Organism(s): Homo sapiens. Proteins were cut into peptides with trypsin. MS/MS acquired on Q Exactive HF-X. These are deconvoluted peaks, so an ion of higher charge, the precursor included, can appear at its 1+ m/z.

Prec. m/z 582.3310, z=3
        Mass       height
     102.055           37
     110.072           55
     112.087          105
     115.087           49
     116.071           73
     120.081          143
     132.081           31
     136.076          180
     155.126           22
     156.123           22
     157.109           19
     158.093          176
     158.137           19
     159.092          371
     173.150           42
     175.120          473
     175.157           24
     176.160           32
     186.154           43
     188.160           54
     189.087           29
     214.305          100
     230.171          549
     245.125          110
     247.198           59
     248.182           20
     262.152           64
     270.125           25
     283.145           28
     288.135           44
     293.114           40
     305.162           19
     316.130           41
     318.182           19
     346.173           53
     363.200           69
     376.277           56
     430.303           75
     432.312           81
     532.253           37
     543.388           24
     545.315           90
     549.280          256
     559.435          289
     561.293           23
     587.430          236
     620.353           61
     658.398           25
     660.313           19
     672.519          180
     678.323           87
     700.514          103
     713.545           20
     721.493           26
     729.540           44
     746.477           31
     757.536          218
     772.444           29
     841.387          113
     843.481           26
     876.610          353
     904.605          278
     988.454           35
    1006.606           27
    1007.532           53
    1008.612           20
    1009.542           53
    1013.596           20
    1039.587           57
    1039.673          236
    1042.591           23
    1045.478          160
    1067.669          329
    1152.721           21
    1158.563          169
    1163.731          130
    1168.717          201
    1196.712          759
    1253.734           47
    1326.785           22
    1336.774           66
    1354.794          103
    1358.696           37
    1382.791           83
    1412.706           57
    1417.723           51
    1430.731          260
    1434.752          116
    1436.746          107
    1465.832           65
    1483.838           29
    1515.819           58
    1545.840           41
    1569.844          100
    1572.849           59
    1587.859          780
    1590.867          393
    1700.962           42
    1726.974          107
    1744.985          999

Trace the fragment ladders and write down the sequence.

Precursor at m/z 582.3310 and 3+, hence neutral mass 1743.971 Da.

The y series is read from the C-terminus and starts from water plus a proton (19.018):
y1 175.120: +156.102 = R
y2 262.152: +87.032 = S
y3 363.200: +101.048 = T
y4 549.280: +186.080 = W
y5 678.323: +129.043 = E
y6 841.387: +163.064 = Y
y7 988.454: +147.067 = F
y8 1045.478: +57.024 = G
y9 1158.563: +113.085 = L/I
Subtracting the last y ion from MH+: 586.42 = K(+229.16) with the terminal +229.16

The b ladder begins at 1.007 (a proton) and is read from the N-terminus:
b1 587.430: +586.423 = K(+229.16) with the terminal +229.16
b2 700.514: +113.084 = L/I
b3 757.536: +57.022 = G
b4 904.605: +147.069 = F
b5 1067.669: +163.064 = Y
b6 1196.712: +129.043 = E
b7 1382.791: +186.079 = W
b8 1483.838: +101.047 = T
End of the b ladder to MH+ - H2O: 243.13 = a gap that may be R + S (this step gives no order)

The matching peptide is [TMT6plex]-K[TMT6plex]LGFYEWTSR; 1743.971 Da is its calculated mass. The mass differences alone cannot distinguish L from I.

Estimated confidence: 0.99
Marked peaks: 175.120 = y1 +R, 262.152 = y2 +S, 363.200 = y3 +T, 549.280 = y4 +W, 678.323 = y5 +E, 841.387 = y6 +Y, 988.454 = y7 +F, 1045.478 = y8 +G, 1158.563 = y9 +L, 587.430 = b1 +[TMT6plex]-K[TMT6plex], 700.514 = b2 +L, 757.536 = b3 +G, 904.605 = b4 +F, 1067.669 = b5 +Y, 1196.712 = b6 +E, 1382.791 = b7 +W, 1483.838 = b8 +T, 157.109 = y1-H2O, 158.093 = y1-NH3, 245.125 = y2-NH3, 346.173 = y3-NH3, 532.253 = y4-NH3, 660.313 = y5-H2O, 1465.832 = b8-H2O, 559.435 = a1, 672.519 = a2, 729.540 = a3, 876.610 = a4, 1039.673 = a5, 1168.717 = a6, 1354.794 = a7, 1744.985 = parent, 189.087 = TS internal, 270.125 = WT-H2O internal, 288.135 = WT internal, 293.114 = YE internal, 316.130 = EW internal, 318.182 = LGF internal, 102.055 = imm(E), 112.087 = imm(R-NH3), 120.081 = imm(F), 136.076 = imm(Y), 159.092 = imm(W), 230.171 = intact tag